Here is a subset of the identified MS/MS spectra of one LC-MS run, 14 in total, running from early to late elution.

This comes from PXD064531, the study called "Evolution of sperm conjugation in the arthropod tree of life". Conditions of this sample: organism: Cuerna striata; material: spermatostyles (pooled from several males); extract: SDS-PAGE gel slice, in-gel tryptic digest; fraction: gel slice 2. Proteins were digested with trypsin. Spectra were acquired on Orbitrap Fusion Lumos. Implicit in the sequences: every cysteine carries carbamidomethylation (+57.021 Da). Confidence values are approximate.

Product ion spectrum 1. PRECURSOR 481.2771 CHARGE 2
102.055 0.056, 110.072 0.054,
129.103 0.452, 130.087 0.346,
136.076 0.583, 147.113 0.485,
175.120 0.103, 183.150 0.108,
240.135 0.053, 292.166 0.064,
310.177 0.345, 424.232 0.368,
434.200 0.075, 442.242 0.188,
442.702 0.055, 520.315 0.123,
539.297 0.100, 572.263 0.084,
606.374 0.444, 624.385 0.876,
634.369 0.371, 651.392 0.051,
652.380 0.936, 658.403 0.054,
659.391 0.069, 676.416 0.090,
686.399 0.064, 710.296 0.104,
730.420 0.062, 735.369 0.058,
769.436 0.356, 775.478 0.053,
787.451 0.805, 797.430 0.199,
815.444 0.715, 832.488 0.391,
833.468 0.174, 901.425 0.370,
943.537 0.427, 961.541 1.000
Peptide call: EGVRPIYK
Match confidence: 0.99
Error: +0.4 ppm
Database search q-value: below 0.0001
Observed mass: 960.540 Da
Peaks accounted for: 147.11 [y1]; 310.18 [y2]; 520.32 [y4]; 676.42 [y5]; 775.48 [y6]; 442.24 [b4]; 539.30 [b5]; 652.38 [b6]; 815.44 [b7]; 129.10 [y1-H2O]; 130.09 [y1-NH3]; 292.17 [y2-H2O]; 659.39 [y5-NH3]; 424.23 [b4-H2O]; 634.37 [b6-H2O]; 797.43 [b7-H2O]; 102.06 [a1]; 624.39 [a6]; 787.45 [a7]; 136.08 [imm. Y]

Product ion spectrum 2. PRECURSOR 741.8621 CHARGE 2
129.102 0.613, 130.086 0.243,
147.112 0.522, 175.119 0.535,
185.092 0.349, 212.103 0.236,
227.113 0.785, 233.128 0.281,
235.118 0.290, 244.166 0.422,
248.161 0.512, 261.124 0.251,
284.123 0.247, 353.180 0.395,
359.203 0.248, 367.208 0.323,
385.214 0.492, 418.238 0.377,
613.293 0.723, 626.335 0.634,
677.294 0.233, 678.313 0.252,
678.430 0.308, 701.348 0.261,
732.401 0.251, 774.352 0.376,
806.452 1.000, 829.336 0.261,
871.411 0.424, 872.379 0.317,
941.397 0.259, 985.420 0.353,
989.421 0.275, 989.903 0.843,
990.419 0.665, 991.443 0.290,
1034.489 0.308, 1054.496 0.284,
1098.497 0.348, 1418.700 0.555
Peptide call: [-17.0265]-QQLM[+15.9949]NHSFIHTK
Match confidence: 0.99
Error: +0.8 ppm
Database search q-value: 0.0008
Source protein: Uncharacterized protein (g.37650, A0A1B6GP07)
Observed mass: 1481.710 Da
Peaks accounted for: 147.11 [y1]; 248.16 [y2]; 385.21 [y3]; 732.40 [y6]; 353.18 [b3]; 985.42 [b8]; 1098.50 [b9]; 129.10 [y1-H2O]; 130.09 [y1-NH3]; 367.21 [y3-H2O]; 774.35 [b7-CH4SO]; 212.10 [a2]

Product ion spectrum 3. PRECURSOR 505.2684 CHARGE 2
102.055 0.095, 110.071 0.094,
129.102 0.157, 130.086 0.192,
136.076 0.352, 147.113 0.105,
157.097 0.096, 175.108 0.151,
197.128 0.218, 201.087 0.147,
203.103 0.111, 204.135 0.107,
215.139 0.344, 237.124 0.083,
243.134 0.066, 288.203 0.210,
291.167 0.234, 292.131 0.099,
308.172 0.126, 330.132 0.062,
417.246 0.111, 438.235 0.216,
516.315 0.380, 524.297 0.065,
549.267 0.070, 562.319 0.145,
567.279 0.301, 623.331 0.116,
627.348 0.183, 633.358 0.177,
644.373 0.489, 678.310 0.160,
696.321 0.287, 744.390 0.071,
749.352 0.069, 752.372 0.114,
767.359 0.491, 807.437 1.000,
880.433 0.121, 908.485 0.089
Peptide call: TTYQVEIR
Match confidence: 0.99
Error: -1.7 ppm
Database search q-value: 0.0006
Source protein: GPR158/179 extracellular domain-containing protein (g.39097, A0A1B6GGM7)
Observed mass: 1008.522 Da
Peaks accounted for: 288.20 [y2]; 417.25 [y3]; 516.32 [y4]; 644.37 [y5]; 807.44 [y6]; 908.49 [y7]; 203.10 [b2]; 627.35 [y5-NH3]; 175.11 [a2]; 102.06 [imm. E]; 136.08 [imm. Y]
Likely interfering peptide: ELAEEFSGK [z=2] - 147.11 [y1]; 204.14 [y2]; 243.13 [b2]; 291.17 [y3]; 438.24 [y4]; 567.28 [y5]; 696.32 [y6]; 767.36 [y7]

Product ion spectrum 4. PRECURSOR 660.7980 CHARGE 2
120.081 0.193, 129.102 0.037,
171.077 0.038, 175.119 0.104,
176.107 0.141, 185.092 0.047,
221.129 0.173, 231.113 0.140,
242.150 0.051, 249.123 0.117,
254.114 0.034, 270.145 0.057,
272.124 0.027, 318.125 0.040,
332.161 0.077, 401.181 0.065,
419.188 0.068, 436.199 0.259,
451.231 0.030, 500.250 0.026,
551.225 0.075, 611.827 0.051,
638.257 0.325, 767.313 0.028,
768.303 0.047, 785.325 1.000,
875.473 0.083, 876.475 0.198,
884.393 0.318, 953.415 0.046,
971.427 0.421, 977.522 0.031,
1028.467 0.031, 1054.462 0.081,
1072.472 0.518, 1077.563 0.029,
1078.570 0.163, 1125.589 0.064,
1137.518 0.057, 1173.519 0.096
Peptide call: FTTSVFSDTCR
Match confidence: 0.99
Error: -0.1 ppm
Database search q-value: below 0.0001
Observed mass: 1319.581 Da
Peaks accounted for: 175.12 [y1]; 436.20 [y3]; 551.23 [y4]; 638.26 [y5]; 785.33 [y6]; 884.39 [y7]; 971.43 [y8]; 1072.47 [y9]; 1173.52 [y10]; 249.12 [b2]; 318.13 [y2-NH3]; 767.31 [y6-H2O]; 768.30 [y6-NH3]; 953.42 [y8-H2O]; 1054.46 [y9-H2O]; 231.11 [b2-H2O]; 332.16 [b3-H2O]; 419.19 [b4-H2O]; 221.13 [a2]; 120.08 [imm. F]

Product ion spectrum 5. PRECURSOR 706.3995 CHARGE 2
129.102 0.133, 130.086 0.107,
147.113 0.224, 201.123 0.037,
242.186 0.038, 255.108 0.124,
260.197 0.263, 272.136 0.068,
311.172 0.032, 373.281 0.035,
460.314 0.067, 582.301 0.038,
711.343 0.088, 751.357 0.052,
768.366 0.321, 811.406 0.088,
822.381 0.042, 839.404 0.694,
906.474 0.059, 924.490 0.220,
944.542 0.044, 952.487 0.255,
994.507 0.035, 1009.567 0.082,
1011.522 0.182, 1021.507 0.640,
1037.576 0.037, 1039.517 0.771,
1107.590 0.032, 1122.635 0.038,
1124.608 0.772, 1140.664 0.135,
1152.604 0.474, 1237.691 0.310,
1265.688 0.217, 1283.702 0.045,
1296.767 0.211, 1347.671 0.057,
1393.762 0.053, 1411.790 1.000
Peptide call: DRPVNEGALSILK
Match confidence: 0.99
Error: +1.0 ppm
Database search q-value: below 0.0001
Source protein: 3-hydroxyacyl-CoA dehydrogenase C-terminal domain-containing protein (g.34300, A0A1B6F8H7)
Observed mass: 1410.784 Da
Peaks accounted for: 147.11 [y1]; 260.20 [y2]; 373.28 [y3]; 460.31 [y4]; 944.54 [y9]; 1140.66 [y11]; 1296.77 [y12]; 272.14 [b2]; 582.30 [b5]; 711.34 [b6]; 768.37 [b7]; 839.40 [b8]; 952.49 [b9]; 1039.52 [b10]; 1152.60 [b11]; 1265.69 [b12]; 129.10 [y1-H2O]; 130.09 [y1-NH3]; 242.19 [y2-H2O]; 255.11 [b2-NH3]; 822.38 [b8-NH3]; 1021.51 [b10-H2O]; 811.41 [a8]; 924.49 [a9]; 1011.52 [a10]; 1124.61 [a11]; 1237.69 [a12]; 1411.79 [parent]; 201.12 [int(LS)]; 311.17 [int(PVN)]

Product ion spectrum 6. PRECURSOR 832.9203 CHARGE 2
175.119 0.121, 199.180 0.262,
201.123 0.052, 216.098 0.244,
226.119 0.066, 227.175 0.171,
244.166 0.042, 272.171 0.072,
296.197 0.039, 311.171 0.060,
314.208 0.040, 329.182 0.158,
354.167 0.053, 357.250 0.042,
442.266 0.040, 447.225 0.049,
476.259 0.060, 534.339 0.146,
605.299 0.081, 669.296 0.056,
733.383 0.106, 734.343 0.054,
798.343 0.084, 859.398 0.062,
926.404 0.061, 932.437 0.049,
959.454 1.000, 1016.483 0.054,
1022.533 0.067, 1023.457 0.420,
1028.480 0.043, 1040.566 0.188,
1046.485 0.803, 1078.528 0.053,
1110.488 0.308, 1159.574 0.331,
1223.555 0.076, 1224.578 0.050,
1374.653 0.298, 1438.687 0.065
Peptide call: LISQLSPQEEAM[+15.9949]FR
Match confidence: 0.99
Error: +1.3 ppm
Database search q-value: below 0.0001
Source protein: Proline dehydrogenase (g.11201, A0A1B6GEX6)
Observed mass: 1663.826 Da
Peaks accounted for: 175.12 [y1]; 669.30 [y5]; 798.34 [y6]; 926.40 [y7]; 1023.46 [y8]; 1110.49 [y9]; 227.18 [b2]; 314.21 [b3]; 442.27 [b4]; 476.26 [y4-CH4SO]; 605.30 [y5-CH4SO]; 734.34 [y6-CH4SO]; 959.45 [y8-CH4SO]; 1046.49 [y9-CH4SO]; 1159.57 [y10-CH4SO]; 296.20 [b3-H2O]; 199.18 [a2]; 311.17 [int(ISQ-H2O)]; 329.18 [int(ISQ)]

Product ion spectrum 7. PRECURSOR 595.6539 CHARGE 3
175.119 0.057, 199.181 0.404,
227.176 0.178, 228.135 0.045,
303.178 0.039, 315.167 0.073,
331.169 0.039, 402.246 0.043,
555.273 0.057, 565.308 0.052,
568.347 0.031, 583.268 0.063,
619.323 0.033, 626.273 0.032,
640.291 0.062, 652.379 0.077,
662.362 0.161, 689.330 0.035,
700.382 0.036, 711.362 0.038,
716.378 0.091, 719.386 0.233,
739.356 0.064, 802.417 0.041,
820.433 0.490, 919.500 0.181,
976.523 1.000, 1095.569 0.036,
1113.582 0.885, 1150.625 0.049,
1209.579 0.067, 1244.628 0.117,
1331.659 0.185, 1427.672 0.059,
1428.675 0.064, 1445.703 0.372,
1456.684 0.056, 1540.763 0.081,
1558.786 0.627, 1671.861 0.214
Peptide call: LLINSMHGVTGPYVQR
Match confidence: 0.99
Error: -0.3 ppm
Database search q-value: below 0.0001
Source protein: phosphoglucomutase (alpha-D-glucose-1,6-bisphosphate-dependent) (g.40276, A0A1B6GLN0)
Observed mass: 1783.940 Da
Peaks accounted for: 175.12 [y1]; 303.18 [y2]; 402.25 [y3]; 565.31 [y4]; 662.36 [y5]; 719.39 [y6]; 820.43 [y7]; 919.50 [y8]; 976.52 [y9]; 1113.58 [y10]; 1244.63 [y11]; 1331.66 [y12]; 1445.70 [y13]; 1558.79 [y14]; 1671.86 [y15]; 227.18 [b2]; 802.42 [y7-H2O]; 1095.57 [y10-H2O]; 1427.67 [y13-H2O]; 1428.68 [y13-NH3]; 1540.76 [y14-H2O]; 199.18 [a2]; 228.14 [int(IN)]; 315.17 [int(INS)]

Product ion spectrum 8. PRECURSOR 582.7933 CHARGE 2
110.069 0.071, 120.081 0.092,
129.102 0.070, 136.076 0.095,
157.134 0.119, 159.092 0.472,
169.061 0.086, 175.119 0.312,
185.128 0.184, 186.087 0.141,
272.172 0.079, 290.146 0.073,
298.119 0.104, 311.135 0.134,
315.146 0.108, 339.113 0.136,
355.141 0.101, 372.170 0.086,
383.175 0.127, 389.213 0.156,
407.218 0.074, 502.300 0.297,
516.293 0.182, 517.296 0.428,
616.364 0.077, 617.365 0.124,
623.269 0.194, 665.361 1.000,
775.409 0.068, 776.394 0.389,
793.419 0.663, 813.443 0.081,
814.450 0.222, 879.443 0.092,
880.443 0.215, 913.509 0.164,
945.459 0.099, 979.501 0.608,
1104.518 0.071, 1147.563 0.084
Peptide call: ANWQYLVDR
Match confidence: 0.99
Error: -0.3 ppm
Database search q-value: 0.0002
Observed mass: 1163.572 Da
Peaks accounted for: 175.12 [y1]; 290.15 [y2]; 389.21 [y3]; 502.30 [y4]; 665.36 [y5]; 793.42 [y6]; 979.50 [y7]; 186.09 [b2]; 372.17 [b3]; 775.41 [y6-H2O]; 776.39 [y6-NH3]; 169.06 [b2-NH3]; 355.14 [b3-NH3]; 315.15 [int(WQ)]; 136.08 [imm. Y]; 159.09 [imm. W]

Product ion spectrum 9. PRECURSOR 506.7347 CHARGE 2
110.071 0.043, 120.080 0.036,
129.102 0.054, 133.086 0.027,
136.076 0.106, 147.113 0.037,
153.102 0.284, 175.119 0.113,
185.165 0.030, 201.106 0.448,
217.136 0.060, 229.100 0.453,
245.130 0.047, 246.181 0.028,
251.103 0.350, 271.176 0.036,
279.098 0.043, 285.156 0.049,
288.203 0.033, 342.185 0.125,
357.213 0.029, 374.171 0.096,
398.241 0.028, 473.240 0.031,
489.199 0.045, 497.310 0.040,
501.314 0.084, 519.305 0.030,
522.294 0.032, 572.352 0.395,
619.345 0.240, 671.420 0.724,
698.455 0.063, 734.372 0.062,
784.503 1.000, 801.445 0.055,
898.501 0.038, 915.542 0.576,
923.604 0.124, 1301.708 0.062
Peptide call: DYDPFEVK
Match confidence: 0.99
Error: -0.1 ppm
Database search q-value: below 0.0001
Source protein: Dynein heavy chain AAA lid domain-containing protein (g.40551, A0A1B6G9M4)
Observed mass: 1011.455 Da
Peaks accounted for: 147.11 [y1]; 246.18 [y2]; 522.29 [y4]; 619.35 [y5]; 734.37 [y6]; 279.10 [b2]; 129.10 [y1-H2O]; 357.21 [y3-H2O]; 251.10 [a2]; 120.08 [imm. F]; 136.08 [imm. Y]

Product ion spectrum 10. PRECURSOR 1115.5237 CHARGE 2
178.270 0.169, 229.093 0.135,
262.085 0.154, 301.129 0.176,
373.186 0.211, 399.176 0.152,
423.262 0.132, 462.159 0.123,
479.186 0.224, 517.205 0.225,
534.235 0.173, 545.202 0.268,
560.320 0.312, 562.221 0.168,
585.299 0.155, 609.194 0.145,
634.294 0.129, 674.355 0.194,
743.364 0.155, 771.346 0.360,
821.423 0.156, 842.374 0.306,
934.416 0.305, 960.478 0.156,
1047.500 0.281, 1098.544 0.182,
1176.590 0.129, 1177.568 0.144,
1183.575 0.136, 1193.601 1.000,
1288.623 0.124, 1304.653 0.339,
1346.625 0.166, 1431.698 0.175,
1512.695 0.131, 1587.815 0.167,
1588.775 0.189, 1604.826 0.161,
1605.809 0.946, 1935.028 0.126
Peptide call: YSNNM[+15.9949]PSVQPFQFNHYIK
Match confidence: 0.90
Error: +0.7 ppm
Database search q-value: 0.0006
Source protein: Hemocyanin/hexamerin middle domain-containing protein (g.21749, A0A1B6FNL6)
Observed mass: 2229.033 Da
Peaks accounted for: 423.26 [y3]; 560.32 [y4]; 674.36 [y5]; 821.42 [y6]; 1193.60 [y9]; 1604.83 [y13]; 479.19 [b4]; 1176.59 [y9-NH3]; 1304.65 [y10-NH3]; 1587.82 [y13-NH3]; 462.16 [b4-NH3]; 562.22 [b5-CH4SO]; 609.19 [b5-NH3]; 373.19 [int(QPF)]; 399.18 [int(FNH)]; 634.29 [int(PFQFN)]

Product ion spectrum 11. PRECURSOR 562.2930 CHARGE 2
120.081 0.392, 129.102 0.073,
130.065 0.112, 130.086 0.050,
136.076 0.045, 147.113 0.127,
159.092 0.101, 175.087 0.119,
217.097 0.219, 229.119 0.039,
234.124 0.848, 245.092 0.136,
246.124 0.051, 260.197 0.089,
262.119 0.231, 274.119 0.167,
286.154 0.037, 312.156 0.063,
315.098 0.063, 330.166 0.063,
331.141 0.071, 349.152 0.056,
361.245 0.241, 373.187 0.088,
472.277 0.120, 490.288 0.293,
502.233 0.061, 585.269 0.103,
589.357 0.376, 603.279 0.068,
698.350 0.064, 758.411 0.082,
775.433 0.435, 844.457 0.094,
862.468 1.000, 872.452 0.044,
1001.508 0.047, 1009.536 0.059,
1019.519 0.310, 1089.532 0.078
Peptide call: NFSWVETLK
Match confidence: 0.99
Error: +0.4 ppm
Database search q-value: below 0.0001
Source protein: Fatty acid synthase pseudo-KR domain-containing protein (g.38076, A0A1B6EUU7)
Observed mass: 1122.571 Da
Peaks accounted for: 147.11 [y1]; 260.20 [y2]; 361.25 [y3]; 490.29 [y4]; 589.36 [y5]; 775.43 [y6]; 862.47 [y7]; 1009.54 [y8]; 262.12 [b2]; 349.15 [b3]; 129.10 [y1-H2O]; 130.09 [y1-NH3]; 472.28 [y4-H2O]; 758.41 [y6-NH3]; 844.46 [y7-H2O]; 245.09 [b2-NH3]; 331.14 [b3-H2O]; 234.12 [a2]; 229.12 [int(VE)]; 246.12 [int(SW-CO)]; 274.12 [int(SW)]; 286.15 [int(WV)]; 312.16 [int(VET-H2O)]; 330.17 [int(VET)]; 373.19 [int(SWV)]; 502.23 [int(SWVE)]; 120.08 [imm. F]; 159.09 [imm. W]

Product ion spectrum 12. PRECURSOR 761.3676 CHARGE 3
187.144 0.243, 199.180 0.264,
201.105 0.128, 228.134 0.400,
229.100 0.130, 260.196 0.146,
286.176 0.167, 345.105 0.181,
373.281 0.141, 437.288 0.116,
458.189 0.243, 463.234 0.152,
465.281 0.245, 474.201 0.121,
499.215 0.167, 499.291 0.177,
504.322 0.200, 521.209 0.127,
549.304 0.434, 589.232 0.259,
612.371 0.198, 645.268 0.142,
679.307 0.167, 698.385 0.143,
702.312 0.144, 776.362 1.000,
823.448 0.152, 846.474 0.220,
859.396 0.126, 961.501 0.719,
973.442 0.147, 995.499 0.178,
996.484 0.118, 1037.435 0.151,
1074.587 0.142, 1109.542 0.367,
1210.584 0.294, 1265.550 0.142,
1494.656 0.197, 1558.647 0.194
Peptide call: INVTALLPMYENM[+15.9949]PSENAMK
Match confidence: 0.85
Alternative assignments: INVTALLPM[+15.9949]YENMPSENAMK (0.05)
Same sequence; the site is what is uncertain.
Error: +0.7 ppm
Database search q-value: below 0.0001
Source protein: Cytosol aminopeptidase (g.14109, A0A1B6FE83)
Observed mass: 2281.081 Da
Peaks accounted for for the leading candidate: 463.23 [y4]; 679.31 [y6]; 776.36 [y7]; 1037.44 [y9]; 228.13 [b2]; 499.29 [b5]; 612.37 [b6]; 859.40 [y8-CH4SO]; 973.44 [y9-CH4SO]; 1265.55 [y11-CH4SO]; 286.18 [int(TAL)]; 499.22 [int(PSENA)]; 521.21 [int(PMYE)]

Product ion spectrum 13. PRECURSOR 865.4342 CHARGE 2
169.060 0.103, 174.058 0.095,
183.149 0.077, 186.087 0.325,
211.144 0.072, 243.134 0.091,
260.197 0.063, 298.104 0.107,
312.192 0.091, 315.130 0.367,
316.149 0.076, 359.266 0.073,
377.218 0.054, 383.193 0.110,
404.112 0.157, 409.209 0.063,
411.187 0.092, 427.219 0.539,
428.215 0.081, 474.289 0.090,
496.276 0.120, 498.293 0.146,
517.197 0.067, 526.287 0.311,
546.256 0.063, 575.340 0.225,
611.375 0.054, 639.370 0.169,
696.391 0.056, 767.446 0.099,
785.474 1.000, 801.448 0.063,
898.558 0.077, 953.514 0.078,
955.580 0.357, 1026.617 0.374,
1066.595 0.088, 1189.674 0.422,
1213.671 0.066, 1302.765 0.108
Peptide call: [+42.0106]-MDDLFLSNLNQHLK
Match confidence: 0.90
Error: +1.9 ppm
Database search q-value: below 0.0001
Source protein: ubiquitinyl hydrolase 1 (g.38143, A0A1B6GEU8)
Observed mass: 1728.854 Da
Peaks accounted for: 260.20 [y2]; 953.51 [y8]; 1066.60 [y9]; 1213.67 [y10]; 174.06 [b1]; 404.11 [b3]; 517.20 [b4]
Likely interfering peptide: GQELLYAGIPITDVLK [z=2] - 186.09 [b2]; 315.13 [b3]; 359.27 [y3]; 428.22 [b4]; 474.29 [y4]; 575.34 [y5]; 785.47 [y7]; 898.56 [y8]; 955.58 [y9]; 1026.62 [y10]; 1189.67 [y11]; 1302.77 [y12]

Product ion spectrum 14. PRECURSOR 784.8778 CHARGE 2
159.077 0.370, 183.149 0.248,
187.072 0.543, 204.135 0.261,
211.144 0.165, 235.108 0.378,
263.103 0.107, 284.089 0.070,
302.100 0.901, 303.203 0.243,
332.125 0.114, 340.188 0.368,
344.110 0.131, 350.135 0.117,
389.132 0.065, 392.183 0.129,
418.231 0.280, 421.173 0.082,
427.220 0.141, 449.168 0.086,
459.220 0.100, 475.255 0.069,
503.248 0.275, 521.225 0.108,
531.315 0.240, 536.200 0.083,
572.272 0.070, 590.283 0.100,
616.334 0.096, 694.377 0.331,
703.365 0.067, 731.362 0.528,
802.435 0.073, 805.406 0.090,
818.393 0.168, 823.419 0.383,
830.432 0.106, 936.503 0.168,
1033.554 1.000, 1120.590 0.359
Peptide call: DADFSPIEYLDVGK
Match confidence: 0.99
Error: +0.3 ppm
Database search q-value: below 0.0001
Source protein: Cytosol aminopeptidase (g.23098, A0A1B6G7K8)
Observed mass: 1567.741 Da
Peaks accounted for: 204.14 [y2]; 303.20 [y3]; 418.23 [y4]; 531.32 [y5]; 694.38 [y6]; 823.42 [y7]; 936.50 [y8]; 1033.55 [y9]; 1120.59 [y10]; 187.07 [b2]; 302.10 [b3]; 449.17 [b4]; 536.20 [b5]; 805.41 [y7-H2O]; 284.09 [b3-H2O]; 159.08 [a2]; 421.17 [a4]; 183.15 [int(PI-CO)]; 211.14 [int(PI)]; 235.11 [int(FS)]; 263.10 [int(DF)]; 332.13 [int(DFS-H2O)]; 340.19 [int(PIE)]; 350.14 [int(DFS)]; 392.18 [int(YLD)]; 427.22 [int(SPIE)]; 503.25 [int(PIEY)]; 521.23 [int(EYLD)]; 616.33 [int(PIEYL)]; 731.36 [int(PIEYLD)]